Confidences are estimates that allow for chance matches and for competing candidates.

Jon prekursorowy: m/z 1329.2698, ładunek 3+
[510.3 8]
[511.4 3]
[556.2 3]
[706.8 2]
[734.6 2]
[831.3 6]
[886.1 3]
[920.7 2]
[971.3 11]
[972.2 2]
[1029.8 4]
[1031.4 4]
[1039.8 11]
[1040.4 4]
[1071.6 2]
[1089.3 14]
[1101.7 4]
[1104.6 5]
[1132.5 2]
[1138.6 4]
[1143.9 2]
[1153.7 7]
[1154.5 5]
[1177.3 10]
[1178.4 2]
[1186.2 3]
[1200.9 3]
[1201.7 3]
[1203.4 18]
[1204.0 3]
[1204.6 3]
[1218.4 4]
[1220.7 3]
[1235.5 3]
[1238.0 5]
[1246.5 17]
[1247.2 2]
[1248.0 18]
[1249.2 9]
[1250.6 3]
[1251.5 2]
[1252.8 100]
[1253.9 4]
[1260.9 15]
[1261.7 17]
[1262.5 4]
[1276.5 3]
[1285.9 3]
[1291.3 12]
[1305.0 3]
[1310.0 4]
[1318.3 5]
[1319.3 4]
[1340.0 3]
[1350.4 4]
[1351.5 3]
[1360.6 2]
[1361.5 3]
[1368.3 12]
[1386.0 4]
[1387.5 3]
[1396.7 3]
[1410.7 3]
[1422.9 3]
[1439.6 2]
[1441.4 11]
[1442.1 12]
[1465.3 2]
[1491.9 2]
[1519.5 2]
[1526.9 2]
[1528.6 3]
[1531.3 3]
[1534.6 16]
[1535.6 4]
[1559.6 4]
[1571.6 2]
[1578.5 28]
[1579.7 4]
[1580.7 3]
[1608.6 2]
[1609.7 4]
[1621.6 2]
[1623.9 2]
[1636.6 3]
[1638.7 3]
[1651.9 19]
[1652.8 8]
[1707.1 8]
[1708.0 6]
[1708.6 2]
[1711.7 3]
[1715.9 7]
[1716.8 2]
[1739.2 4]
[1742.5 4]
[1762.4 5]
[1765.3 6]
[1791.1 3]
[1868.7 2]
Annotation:
510.3: y_4
971.3: y_16²⁺
1039.8: y_17²⁺
1089.3: y_18²⁺
1203.4: y_20²⁺
1260.9: y_21²⁺
1368.3: y_23²⁺
1442.1: y_24²⁺
1578.5: y_26²⁺
1651.9: y_27²⁺
1715.9: y_28²⁺
1765.3: y_29²⁺
1177.3: y_29³⁺
1252.8: y_31³⁺
1291.3: y_32³⁺
556.2: b_5
831.3: b_7
1707.1: y_28-H2O²⁺ or y_28-NH3²⁺
511.4: y_4 13C
Rank 1: DDPEVQFSWFVDDVEVHTAQTQPREEQ(+0.98)FN(+0.98)STFR, 35%; else DDPEVQFSWFVDDVEVHTAQTQ(+0.98)PREEQFN(+0.98)STFR, 15%; else DDPEVQFSWFVDDVEVHTAQ(+0.98)TQPREEQFN(+0.98)STFR, 15%; else DDPEVQFSWFVDDVEVHTAQ(+0.98)TQ(+0.98)PREEQFNSTFR, 10%; else none of these, 25%
The doubt is over which residue is modified.
Neutral mass: 3984.788 Da

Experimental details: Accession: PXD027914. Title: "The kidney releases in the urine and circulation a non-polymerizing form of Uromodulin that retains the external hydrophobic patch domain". The specimen is from Homo sapiens. Recorded for this sample: method: Orbitrap Fusion Lumos, trypsin digest, CID. Enzyme used for proteolysis: trypsin. Fragmentation technique: CID. Fragment masses are of low resolution, good to about 0.5 m/z.